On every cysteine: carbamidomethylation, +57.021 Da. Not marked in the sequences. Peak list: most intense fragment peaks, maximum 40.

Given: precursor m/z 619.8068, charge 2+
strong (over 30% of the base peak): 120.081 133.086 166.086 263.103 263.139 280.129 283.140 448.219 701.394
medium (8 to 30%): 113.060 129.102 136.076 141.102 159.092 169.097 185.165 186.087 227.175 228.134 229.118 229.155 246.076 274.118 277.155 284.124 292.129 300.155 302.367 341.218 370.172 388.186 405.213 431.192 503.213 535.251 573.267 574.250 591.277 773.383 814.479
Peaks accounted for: 166.086 (y1); 280.129 (y2); 448.219 (y4); 535.251 (y5); 292.129 (b2); 405.213 (b3); 591.277 (b5); 263.103 (y2-NH3); 431.192 (y4-NH3); 274.118 (b2-H2O); 388.186 (b3-NH3); 503.213 (b4-NH3); 573.267 (b5-H2O); 574.250 (b5-NH3); 773.383 (b7-H2O); 141.102 (int PA-CO); 169.097 (int PA); 186.087 (int AN); 229.118 (int LD); 277.155 (int YL); 283.140 (int PAN); 300.155 (int LDA); 370.172 (int SPAN); 120.081 (immonium F); 136.076 (immonium Y)
Interpretation: QYLDALSPANF - secure
Modifications: none; Elemental formula: C57H83N13O18; Monoisotopic mass: 1237.5979 Da; Cleavages seen: 7 of 10; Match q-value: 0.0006; Termini: one end was not made by the enzyme

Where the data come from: Species: Legionella pneumophila. Digestion: trypsin. Mass spectrometer: Q Exactive. Fragmentation method: HCD.